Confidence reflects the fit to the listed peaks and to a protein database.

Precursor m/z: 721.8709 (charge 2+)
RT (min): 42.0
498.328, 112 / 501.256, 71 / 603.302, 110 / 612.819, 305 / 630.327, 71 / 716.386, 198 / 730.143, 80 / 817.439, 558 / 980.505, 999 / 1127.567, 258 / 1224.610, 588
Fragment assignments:
603.302,y5
716.386,y6
817.439,y7
980.505,y8
1127.567,y9
1224.610,y10
612.819,y10^2+
Sequences that fit: {"AFPFYTLEDAIR": "99%"}
Formula: C69H99N15O19
Monoisotopic mass: 1441.7242 Da
Intensity explained: 90%
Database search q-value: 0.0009
Termini: one end was not made by the enzyme

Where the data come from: In terms of species, the sample is from Arabidopsis thaliana. Recorded for this sample: strain: Col-0; time: 2.5 weeks growth; medium: soil, 16 hour photoperiod. Cleavage enzyme: trypsin. MS instrument: Q Exactive.